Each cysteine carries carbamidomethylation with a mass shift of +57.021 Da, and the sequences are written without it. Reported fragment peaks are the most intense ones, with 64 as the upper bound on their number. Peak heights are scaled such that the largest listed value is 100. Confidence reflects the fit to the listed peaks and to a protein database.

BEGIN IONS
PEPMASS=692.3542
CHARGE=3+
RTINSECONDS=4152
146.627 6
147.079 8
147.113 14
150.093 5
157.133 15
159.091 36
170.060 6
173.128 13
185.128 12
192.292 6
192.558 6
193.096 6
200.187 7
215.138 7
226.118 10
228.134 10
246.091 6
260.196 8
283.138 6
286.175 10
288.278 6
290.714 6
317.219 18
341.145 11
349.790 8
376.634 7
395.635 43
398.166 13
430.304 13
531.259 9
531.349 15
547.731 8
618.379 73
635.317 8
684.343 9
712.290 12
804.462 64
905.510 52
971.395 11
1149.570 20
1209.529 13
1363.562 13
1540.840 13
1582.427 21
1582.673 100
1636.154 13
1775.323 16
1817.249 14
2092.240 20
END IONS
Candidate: LATMNLGPQDETWSTLGLK (99%)
PTMs: none; Error: +0.1 ppm; Share of listed intensity explained: 52%; Source protein: TGc domain-containing protein (A0A5K4F232); Taxon: Schistosoma mansoni; Precursor neutral mass: 2074.041 Da; Stretches of unproven order: L1-A2, M4-N5, L6-Q9, D10-E11
Peaks accounted for: 147.113 -> y1 | 260.196 -> y2 | 317.219 -> y3 | 430.304 -> y4 | 531.349 -> y5 | 618.379 -> y6 | 804.462 -> y7 | 905.510 -> y8 | 1149.570 -> y10 | 185.128 -> b2 | 286.175 -> b3 | 531.259 -> b5 | 684.343 -> b7-NH3 | 157.133 -> a2 | 215.138 -> TL internal | 226.118 -> PQ internal | 228.134 -> NL internal | 246.091 -> MN internal | 283.138 -> GPQ internal | 341.145 -> PQD internal | 398.166 -> GPQD internal | 159.091 -> imm. W

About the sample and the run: Sample from Schistosoma mansoni. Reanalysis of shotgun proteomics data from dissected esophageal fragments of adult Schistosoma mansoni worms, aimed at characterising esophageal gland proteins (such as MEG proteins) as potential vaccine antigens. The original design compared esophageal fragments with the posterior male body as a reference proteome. The sample: material: esophageal fragment of adult worm; time: adult, 45 days after mouse infection. Peptides were produced with trypsin as the protease. Spectrometer: Q Exactive HF.